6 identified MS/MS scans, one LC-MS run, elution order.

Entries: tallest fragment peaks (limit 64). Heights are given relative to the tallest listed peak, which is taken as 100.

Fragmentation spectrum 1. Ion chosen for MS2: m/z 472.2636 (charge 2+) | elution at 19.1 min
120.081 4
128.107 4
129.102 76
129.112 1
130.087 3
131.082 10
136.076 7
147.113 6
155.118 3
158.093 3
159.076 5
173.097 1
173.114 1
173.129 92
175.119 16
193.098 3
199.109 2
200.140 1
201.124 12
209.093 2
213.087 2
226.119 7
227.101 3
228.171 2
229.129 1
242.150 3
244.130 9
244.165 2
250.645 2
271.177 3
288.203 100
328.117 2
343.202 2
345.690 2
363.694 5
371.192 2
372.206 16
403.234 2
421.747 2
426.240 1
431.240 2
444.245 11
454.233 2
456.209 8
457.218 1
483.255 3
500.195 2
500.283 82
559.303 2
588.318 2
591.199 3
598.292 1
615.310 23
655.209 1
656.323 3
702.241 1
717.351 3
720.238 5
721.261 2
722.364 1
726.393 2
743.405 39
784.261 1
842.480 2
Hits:
* TVKDPDLR (prob. 0.99)
Elemental formula: C40H70N12O14
Share of listed intensity explained: 70%
Labelled peaks: [(129.112, "imm. R"), (158.093, "y1-17"), (173.129, "a2"), (175.119, "y1"), (201.124, "b2"), (213.087, "internal-DP"), (228.171, "internal-VK"), (244.130, "internal-KD"), (250.645, "y4^2+"), (271.177, "y2-17"), (288.203, "y2"), (328.117, "internal-DPD"), (363.694, "y6-17^2+"), (372.206, "y6^2+"), (403.234, "y3"), (444.245, "b4"), (456.209, "internal-KDPD"), (483.255, "y4-17"), (500.283, "y4"), (615.310, "y5"), (656.323, "b6"), (743.405, "y6"), (842.480, "y7")]

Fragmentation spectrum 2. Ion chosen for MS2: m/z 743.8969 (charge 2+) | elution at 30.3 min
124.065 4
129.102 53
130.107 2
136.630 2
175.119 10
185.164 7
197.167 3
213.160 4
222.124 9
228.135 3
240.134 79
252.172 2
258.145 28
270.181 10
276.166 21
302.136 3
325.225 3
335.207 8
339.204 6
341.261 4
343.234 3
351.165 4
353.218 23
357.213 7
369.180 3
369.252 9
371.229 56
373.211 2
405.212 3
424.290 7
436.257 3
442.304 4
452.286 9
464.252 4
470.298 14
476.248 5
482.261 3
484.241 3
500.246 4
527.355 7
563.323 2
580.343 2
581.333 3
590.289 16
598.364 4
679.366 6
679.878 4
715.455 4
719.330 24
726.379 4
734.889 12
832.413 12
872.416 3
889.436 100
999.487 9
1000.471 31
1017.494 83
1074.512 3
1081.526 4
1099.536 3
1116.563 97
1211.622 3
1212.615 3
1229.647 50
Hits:
* EKIVQGIENAETR (prob. 0.99)
Elemental formula: C62H107N19O23
Share of listed intensity explained: 80%
Labelled peaks: [(175.119, "y1"), (185.164, "internal-IV-28"), (213.160, "internal-IV"), (228.135, "internal-VQ"), (240.134, "b2-18"), (258.145, "b2"), (276.166, "y2"), (302.136, "internal-AET"), (343.234, "a3"), (351.165, "y6-18^2+"), (353.218, "b3-18"), (371.229, "b3"), (405.212, "y3"), (442.304, "a4"), (452.286, "b4-18"), (470.298, "b4"), (476.248, "y4"), (500.246, "y9-18^2+"), (580.343, "b5-18"), (581.333, "b5-17"), (590.289, "y5"), (719.330, "y6"), (734.889, "prec-18^2+"), (832.413, "y7"), (872.416, "y8-17"), (889.436, "y8"), (999.487, "y9-18"), (1000.471, "y9-17"), (1017.494, "y9"), (1099.536, "y10-17"), (1116.563, "y10"), (1211.622, "b11"), (1212.615, "y11-17"), (1229.647, "y11")]

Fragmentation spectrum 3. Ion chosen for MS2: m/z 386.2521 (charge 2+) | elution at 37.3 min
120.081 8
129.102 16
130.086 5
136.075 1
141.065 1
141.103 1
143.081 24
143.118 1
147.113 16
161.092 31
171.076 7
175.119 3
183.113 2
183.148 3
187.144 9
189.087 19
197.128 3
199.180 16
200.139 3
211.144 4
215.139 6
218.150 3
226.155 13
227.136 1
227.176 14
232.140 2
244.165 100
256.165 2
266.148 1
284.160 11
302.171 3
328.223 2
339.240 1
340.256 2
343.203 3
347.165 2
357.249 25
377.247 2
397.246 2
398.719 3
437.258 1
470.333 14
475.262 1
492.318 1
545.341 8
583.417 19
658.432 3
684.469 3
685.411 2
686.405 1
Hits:
* STLILPK (prob. 0.99)
Elemental formula: C36H66N8O10
Share of listed intensity explained: 81%
Labelled peaks: [(129.102, "y1-18"), (130.086, "y1-17"), (147.113, "y1"), (161.092, "a2"), (171.076, "b2-18"), (183.148, "internal-LP-28"), (187.144, "internal-TL-28"), (189.087, "b2"), (197.128, "internal-TL-18"), (199.180, "internal-LI-28"), (211.144, "internal-LP"), (215.139, "internal-TL"), (226.155, "y2-18"), (227.136, "y2-17"), (227.176, "internal-LI"), (244.165, "y2"), (284.160, "b3-18"), (302.171, "b3"), (328.223, "internal-TLI"), (339.240, "y3-18"), (357.249, "y3"), (377.247, "prec-18^2+"), (397.246, "b4-18"), (470.333, "y4"), (583.417, "y5"), (684.469, "y6")]

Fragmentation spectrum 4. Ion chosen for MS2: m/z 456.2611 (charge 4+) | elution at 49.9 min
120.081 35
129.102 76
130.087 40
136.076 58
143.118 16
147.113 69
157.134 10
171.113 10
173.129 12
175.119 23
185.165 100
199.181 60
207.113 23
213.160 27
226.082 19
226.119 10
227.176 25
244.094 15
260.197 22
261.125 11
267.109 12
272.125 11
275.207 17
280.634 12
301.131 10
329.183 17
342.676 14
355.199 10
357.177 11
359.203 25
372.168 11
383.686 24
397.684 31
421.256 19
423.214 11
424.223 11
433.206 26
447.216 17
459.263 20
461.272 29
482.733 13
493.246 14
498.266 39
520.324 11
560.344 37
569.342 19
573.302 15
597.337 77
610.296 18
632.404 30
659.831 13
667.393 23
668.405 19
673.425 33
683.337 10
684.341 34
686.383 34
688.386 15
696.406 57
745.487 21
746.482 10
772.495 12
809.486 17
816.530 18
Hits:
* LVAYHEVGHALTGTLLK (prob. 0.90)
Elemental formula: C84H136N22O23
Share of listed intensity explained: 32%
Labelled peaks: [(129.102, "y1-18"), (130.087, "y1-17"), (136.076, "imm. Y"), (147.113, "y1"), (185.165, "a2"), (213.160, "b2"), (260.197, "y2"), (372.168, "internal-AYH"), (459.263, "y13^3+"), (632.404, "y6"), (688.386, "y13^2+"), (745.487, "y7"), (816.530, "y8")]

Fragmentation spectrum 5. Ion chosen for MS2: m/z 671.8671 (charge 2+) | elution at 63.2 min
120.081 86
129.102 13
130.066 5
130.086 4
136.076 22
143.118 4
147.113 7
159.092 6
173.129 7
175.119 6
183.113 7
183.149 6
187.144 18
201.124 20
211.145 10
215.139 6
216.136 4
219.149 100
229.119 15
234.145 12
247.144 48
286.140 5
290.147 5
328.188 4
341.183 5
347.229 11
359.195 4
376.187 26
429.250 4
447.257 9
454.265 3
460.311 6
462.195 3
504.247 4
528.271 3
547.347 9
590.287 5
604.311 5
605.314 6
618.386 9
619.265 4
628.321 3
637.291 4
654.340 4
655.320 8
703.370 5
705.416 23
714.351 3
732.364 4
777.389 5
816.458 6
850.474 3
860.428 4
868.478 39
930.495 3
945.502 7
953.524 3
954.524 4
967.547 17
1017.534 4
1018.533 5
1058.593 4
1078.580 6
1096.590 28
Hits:
* FVEVYSASLLSK (prob. 0.99)
Elemental formula: C63H99N13O19
Share of listed intensity explained: 73%
Labelled peaks: [(120.081, "imm. F"), (129.102, "y1-18"), (130.086, "y1-17"), (136.076, "imm. Y"), (147.113, "y1"), (173.129, "internal-SL-28"), (183.113, "internal-SL-18"), (201.124, "internal-SL"), (216.136, "y2-18"), (219.149, "a2"), (229.119, "internal-VE"), (234.145, "y2"), (247.144, "b2"), (328.188, "internal-VEV"), (347.229, "y3"), (359.195, "internal-SASL"), (376.187, "b3"), (460.311, "y4"), (547.347, "y5"), (618.386, "y6"), (705.416, "y7"), (850.474, "y8-18"), (868.478, "y8"), (967.547, "y9"), (1078.580, "y10-18"), (1096.590, "y10")]

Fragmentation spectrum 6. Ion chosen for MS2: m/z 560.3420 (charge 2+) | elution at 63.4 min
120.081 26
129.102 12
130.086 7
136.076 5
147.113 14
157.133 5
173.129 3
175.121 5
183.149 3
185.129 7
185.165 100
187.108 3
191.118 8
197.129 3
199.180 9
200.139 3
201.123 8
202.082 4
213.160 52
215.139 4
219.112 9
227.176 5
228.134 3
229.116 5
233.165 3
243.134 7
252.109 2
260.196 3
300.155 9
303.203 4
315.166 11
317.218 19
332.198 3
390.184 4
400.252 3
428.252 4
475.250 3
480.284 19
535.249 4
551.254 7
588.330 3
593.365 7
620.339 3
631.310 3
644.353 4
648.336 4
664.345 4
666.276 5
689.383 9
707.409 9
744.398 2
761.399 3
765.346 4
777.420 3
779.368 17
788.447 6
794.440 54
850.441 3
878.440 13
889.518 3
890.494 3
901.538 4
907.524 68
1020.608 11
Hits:
* VLLSNLYGLK (prob. 0.99)
Elemental formula: C53H90N12O14
Share of listed intensity explained: 67%
Labelled peaks: [(129.102, "y1-18"), (130.086, "y1-17"), (136.076, "imm. Y"), (147.113, "y1"), (173.129, "internal-LS-28"), (185.165, "a2"), (199.180, "internal-LL-28"), (200.139, "internal-NL-28"), (201.123, "internal-LS"), (202.082, "internal-SN"), (213.160, "b2"), (227.176, "internal-LL"), (228.134, "internal-NL"), (260.196, "y2"), (315.166, "internal-LSN"), (317.218, "y3"), (428.252, "internal-LLSN"), (480.284, "y4"), (593.365, "y5"), (707.409, "y6"), (777.420, "y7-17"), (794.440, "y7"), (889.518, "y8-18"), (890.494, "y8-17"), (907.524, "y8"), (1020.608, "y9")]

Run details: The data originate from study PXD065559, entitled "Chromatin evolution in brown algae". The study surveys histone post-translational modifications across brown algae and an outgroup to trace chromatin evolution. Histones from fertile gametophytes of several species were profiled by mass spectrometry to identify modifications, alongside ChIP-seq and RNA-seq. Nuclei isolation and acid extraction of histones, TCA precipitation, short run on 14% SDS-PAGE, in-gel trypsin digestion; nanoLC-MS/MS on C18 with Orbitrap Astral (DDA, HCD) or Orbitrap Exploris 480. The sample: organism: Undaria pinnatifida; medium: Provasoli enriched seawater; extract: acid-extracted histones, in-gel trypsin digest; method: Orbitrap Astral, data-dependent acquisition. The enzyme used for digestion was trypsin. The spectra were recorded with HCD fragmentation.